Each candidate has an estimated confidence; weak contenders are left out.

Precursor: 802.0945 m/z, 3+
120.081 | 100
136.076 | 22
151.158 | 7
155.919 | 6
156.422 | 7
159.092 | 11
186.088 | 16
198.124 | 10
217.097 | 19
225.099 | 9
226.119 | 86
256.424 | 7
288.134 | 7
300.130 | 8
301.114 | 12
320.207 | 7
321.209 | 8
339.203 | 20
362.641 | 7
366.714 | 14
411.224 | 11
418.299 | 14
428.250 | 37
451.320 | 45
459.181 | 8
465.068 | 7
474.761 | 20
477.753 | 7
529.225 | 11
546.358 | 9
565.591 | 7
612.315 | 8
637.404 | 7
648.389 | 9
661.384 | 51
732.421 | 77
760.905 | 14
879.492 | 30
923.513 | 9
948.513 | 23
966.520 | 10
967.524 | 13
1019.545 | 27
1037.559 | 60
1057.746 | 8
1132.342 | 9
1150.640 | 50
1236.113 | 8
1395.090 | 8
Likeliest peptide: [+304.2071]-LQDAFSAIGQNADLDLPQIA
Conf.: strong
Theoretical neutral mass: 2403.2606 Da
Share of listed intensity explained: 66%
Bonds covered: 9 of 19
Organism: Mus musculus
Observed mass: 2403.262 Da
Peptide ends: one end was not made by the enzyme
Assigned peaks: Imm-F (120.081), int(GQ) (186.088), int(PQ-CO) (198.124), int(PQ) (226.119), int(GQN) (300.130), int(NAD) (301.114), int(LPQ) (339.203), y4-NH3 (411.224), b1 (418.299), y4 (428.250), b2 (546.358), b3 (661.384), b4 (732.421), b5 (879.492), b6-H2O (948.513), b6 (966.520), b7-H2O (1019.545), b7 (1037.559), b8 (1150.640)

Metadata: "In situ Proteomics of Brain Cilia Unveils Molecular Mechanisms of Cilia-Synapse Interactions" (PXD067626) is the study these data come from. The specimen is from Mus musculus. The sample: extract: streptavidin-enriched biotinylated proteins; fraction: fraction 6. Protease used: trypsin. Frag. method: HCD.